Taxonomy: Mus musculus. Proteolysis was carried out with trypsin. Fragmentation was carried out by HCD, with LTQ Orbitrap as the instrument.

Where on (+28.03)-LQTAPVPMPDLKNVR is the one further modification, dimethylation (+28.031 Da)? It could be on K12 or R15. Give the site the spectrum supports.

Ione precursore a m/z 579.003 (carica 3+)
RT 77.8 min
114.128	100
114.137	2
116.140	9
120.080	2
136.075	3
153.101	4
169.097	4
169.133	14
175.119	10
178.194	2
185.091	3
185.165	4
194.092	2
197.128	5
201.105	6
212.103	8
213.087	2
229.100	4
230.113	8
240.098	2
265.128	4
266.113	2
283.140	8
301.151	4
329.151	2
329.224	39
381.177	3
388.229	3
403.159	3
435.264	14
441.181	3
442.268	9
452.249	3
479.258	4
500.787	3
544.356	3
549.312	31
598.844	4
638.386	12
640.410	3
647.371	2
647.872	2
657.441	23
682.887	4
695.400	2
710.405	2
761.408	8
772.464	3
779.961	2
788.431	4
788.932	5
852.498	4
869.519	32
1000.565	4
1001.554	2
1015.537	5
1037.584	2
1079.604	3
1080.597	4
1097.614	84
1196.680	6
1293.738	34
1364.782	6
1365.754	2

The site that agrees with y1 at 175.119 and y3 at 388.229 is K12 and not R15. The residue carrying it is K12: (+28.03)-LQTAPVPMPDLK(+28.03)NVR.

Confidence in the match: 90%
Fragment assignments: 114.128 [a1]; 1097.614 [y9]; 329.224 [y5^2]; 1293.738 [y11]; 869.519 [y7]; 549.312 [y9^2]; 657.441 [y5]; 169.133 [int. PV-CO]; 435.264 [y7^2]; 638.386 [b6]; 175.119 [y1]; 442.268 [b4]; 230.113 [int. QT]; 212.103 [int. QT-H2O]; 283.140 [int. QTA-H2O]; 1196.680 [y10]; 201.105 [int. PM-CO]; 1364.782 [y12]; 788.932 [y14-NH3^2]; 197.128 [int. PV]; 229.100 [int. PM]; 1080.597 [y9-NH3]; 1000.565 [y8]; 852.498 [y7-NH3]; 301.151 [int. QTA]; 169.097 [int. AP]; 598.844 [y10^2]; 682.887 [y12^2]; 788.431 [y14-H2O^2]; 500.787 [y8^2]; 772.464 [y6]; 640.410 [y5-NH3]; 544.356 [y4]; 441.181 [int. PMPD]; 185.091 [int. PD-CO]; 1079.604 [y9-H2O]; 388.229 [y3]; 647.872 [y11^2 13C]; 647.371 [y11^2]; 213.087 [int. PD]